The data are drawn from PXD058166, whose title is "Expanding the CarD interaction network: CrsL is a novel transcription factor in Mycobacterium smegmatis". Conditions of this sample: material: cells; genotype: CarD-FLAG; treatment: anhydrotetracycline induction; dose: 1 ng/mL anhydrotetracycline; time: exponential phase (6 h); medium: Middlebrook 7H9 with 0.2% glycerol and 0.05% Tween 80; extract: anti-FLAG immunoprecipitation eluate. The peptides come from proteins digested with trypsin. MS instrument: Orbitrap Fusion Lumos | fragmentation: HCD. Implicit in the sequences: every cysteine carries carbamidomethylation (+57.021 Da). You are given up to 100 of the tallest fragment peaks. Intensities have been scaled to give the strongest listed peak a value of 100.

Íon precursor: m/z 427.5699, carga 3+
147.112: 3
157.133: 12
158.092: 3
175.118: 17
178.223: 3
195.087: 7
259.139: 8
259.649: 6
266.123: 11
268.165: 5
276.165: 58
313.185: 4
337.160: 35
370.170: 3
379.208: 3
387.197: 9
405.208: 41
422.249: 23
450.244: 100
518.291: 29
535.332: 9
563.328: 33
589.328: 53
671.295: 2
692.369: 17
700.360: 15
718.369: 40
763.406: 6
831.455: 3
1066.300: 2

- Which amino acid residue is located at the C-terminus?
  It is arginine (R).

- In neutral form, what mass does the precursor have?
  1279.688 Da, obtained as 3 × (m/z − 1.00728).

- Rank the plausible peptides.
  HGAALIEAIETR (almost certain)

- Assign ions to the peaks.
  y1 +R 175.12, y2 +T 276.17, y3 +E 405.21, y4 +I 518.29, y4++ 259.65, y5 +A 589.33, y6 +E 718.37, y7 +I 831.46, b2 +HG 195.09, b3 +A 266.12, b4 +A 337.16, b5 +L 450.24, b6 +I 563.33, b7 +E 692.37, b8 +A 763.41, y1-NH3 158.09, y2-NH3 259.14, y3-H2O 387.20, y6-H2O 700.36, a5 422.25, a6 535.33, internal GAAL 313.19

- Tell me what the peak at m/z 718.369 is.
  For m/z 718.369, the assignment is y6: the last 6 residues (EAIETR), charge 1+.

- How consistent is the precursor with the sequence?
  The theoretical m/z is 427.5701, which gives an error of -0.5 ppm.